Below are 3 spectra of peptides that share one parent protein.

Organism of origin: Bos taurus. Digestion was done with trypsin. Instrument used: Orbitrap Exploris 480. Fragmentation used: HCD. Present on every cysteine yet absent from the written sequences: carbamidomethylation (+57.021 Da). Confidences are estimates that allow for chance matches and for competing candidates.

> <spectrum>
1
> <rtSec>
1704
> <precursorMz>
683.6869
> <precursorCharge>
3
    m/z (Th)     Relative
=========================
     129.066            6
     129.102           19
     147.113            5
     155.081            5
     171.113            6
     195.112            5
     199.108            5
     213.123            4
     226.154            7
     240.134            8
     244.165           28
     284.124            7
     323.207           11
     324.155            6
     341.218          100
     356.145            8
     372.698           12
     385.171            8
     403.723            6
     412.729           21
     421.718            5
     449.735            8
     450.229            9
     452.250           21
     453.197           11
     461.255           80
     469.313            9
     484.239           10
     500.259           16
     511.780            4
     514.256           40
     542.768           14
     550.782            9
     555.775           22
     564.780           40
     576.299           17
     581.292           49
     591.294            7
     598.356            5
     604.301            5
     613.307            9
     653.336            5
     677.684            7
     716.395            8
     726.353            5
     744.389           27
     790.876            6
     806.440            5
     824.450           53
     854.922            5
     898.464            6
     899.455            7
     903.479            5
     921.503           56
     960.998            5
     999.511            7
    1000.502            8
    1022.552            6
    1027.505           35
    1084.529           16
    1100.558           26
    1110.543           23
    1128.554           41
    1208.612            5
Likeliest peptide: GAGPHRPAPGETPPEEKPPK (99%)
Fragment annotation: 129.066 -> b2; 129.102 -> y1-H2O; 147.113 -> y1; 155.081 -> GP internal; 171.113 -> y3^2+; 195.112 -> PP internal; 199.108 -> TP internal; 226.154 -> y2-H2O; 244.165 -> y2; 284.124 -> PGE internal; 323.207 -> y3-H2O; 324.155 -> PPE internal; 341.218 -> y3; 356.145 -> PEE internal; 372.698 -> b8^2+; 385.171 -> PGET internal; 403.723 -> y7-H2O^2+; 412.729 -> y7^2+; 449.735 -> b10^2+; 452.250 -> y8-H2O^2+; 453.197 -> PPEE internal; 461.255 -> y8^2+; 469.313 -> y4; 484.239 -> PEEK internal; 511.780 -> y9^2+; 514.256 -> b11^2+; 555.775 -> b12-H2O^2+; 564.780 -> b12^2+; 576.299 -> b6; 581.292 -> PPEEK internal; 598.356 -> y5; 604.301 -> b13-H2O^2+; 613.307 -> b13^2+; 653.336 -> y12^2+; 677.684 -> precursor-H2O^3+; 716.395 -> a8; 726.353 -> b15^2+; 744.389 -> b8; 790.876 -> b16^2+; 806.440 -> y7-H2O; 824.450 -> y7; 854.922 -> b17^2+; 898.464 -> b10; 921.503 -> y8; 960.998 -> y18^2+; 999.511 -> a11; 1022.552 -> y9; 1027.505 -> b11; 1100.558 -> a12; 1110.543 -> b12-H2O; 1128.554 -> b12; 1208.612 -> y11

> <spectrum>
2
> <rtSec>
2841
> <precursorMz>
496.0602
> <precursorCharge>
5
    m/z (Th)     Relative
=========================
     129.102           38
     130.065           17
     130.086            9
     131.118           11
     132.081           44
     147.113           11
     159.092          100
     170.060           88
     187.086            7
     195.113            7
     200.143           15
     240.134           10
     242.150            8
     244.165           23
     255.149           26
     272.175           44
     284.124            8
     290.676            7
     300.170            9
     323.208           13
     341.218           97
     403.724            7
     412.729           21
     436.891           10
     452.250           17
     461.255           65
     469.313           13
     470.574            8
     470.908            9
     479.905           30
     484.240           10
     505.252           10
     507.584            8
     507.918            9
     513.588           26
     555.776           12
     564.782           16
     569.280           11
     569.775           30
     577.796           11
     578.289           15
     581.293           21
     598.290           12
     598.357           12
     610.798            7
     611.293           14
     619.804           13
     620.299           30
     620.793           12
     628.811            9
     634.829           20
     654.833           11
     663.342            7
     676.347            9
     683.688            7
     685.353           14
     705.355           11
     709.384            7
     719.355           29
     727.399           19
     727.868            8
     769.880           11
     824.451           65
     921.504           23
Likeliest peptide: WLQGAGPHRPAPGETPPEEKPPK (99%)
Fragment annotation: 129.102 -> y1-H2O; 130.086 -> y1-NH3; 147.113 -> y1; 159.092 -> imm W; 195.113 -> PP internal; 242.150 -> LQ internal; 244.165 -> y2; 272.175 -> a2; 284.124 -> PGE internal; 290.676 -> y5-H2O^2+; 300.170 -> b2; 323.208 -> y3-H2O; 341.218 -> y3; 403.724 -> y7-H2O^2+; 412.729 -> y7^2+; 452.250 -> y8-H2O^2+; 461.255 -> y8^2+; 469.313 -> y4; 484.240 -> PEEK internal; 577.796 -> b11-NH3^2+; 581.293 -> PPEEK internal; 598.357 -> y5; 654.833 -> b13-NH3^2+; 663.342 -> b13^2+; 683.688 -> y20^3+; 709.384 -> y6-H2O; 719.355 -> b14-NH3^2+; 727.399 -> y6; 727.868 -> b14^2+; 769.880 -> b15-NH3^2+; 824.451 -> y7; 921.504 -> y8

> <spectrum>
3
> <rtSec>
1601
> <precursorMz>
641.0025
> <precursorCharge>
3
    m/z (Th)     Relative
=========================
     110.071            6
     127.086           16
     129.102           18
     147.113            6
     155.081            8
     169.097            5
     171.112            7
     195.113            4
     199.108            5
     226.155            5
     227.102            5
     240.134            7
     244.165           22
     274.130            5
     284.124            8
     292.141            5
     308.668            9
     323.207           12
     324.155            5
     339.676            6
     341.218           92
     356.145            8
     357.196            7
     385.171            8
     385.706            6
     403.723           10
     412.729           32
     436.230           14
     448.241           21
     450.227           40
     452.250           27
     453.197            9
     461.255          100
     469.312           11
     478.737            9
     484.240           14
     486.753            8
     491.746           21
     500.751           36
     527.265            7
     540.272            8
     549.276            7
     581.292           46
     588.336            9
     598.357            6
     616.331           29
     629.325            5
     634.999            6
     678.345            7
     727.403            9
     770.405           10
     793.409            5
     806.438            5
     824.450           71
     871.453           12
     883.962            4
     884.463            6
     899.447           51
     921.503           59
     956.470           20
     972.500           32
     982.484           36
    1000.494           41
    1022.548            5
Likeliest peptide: GPHRPAPGETPPEEKPPK (99%)
Fragment annotation: 110.071 -> imm H; 127.086 -> a2; 129.102 -> y1-H2O; 147.113 -> y1; 155.081 -> b2; 169.097 -> PA internal; 171.112 -> y3^2+; 195.113 -> PP internal; 199.108 -> TP internal; 226.155 -> y2-H2O; 227.102 -> PE internal; 244.165 -> y2; 274.130 -> b3-H2O; 284.124 -> PGE internal; 292.141 -> b3; 308.668 -> b6^2+; 323.207 -> y3-H2O; 324.155 -> PPE internal; 341.218 -> y3; 356.145 -> PEE internal; 357.196 -> b7^2+; 385.171 -> PGET internal; 385.706 -> b8^2+; 403.723 -> y7-H2O^2+; 412.729 -> y7^2+; 448.241 -> b4; 450.227 -> b9^2+; 452.250 -> y8-H2O^2+; 453.197 -> PPEE internal; 461.255 -> y8^2+; 469.312 -> y4; 484.240 -> PEEK internal; 491.746 -> b10-H2O^2+; 500.751 -> b10^2+; 540.272 -> b11-H2O^2+; 549.276 -> b11^2+; 581.292 -> PPEEK internal; 588.336 -> a6; 598.357 -> y5; 616.331 -> b6; 634.999 -> precursor-H2O^3+; 678.345 -> PPEEKP internal; 727.403 -> y6; 770.405 -> b8; 806.438 -> y7-H2O; 824.450 -> y7; 871.453 -> a9; 883.962 -> y16^2+; 884.463 -> y16^2+ 13C; 899.447 -> b9; 921.503 -> y8; 972.500 -> a10; 982.484 -> b10-H2O; 1000.494 -> b10; 1022.548 -> y9

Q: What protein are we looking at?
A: Rod outer segment membrane protein 1 (ROM1, P52205).

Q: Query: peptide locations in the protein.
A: WLQGAGPHRPAPGETPPEEKPPK (323-345), GAGPHRPAPGETPPEEKPPK (326-345), GPHRPAPGETPPEEKPPK (328-345).

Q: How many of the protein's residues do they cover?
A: 7%, that is 23 of 351 residues.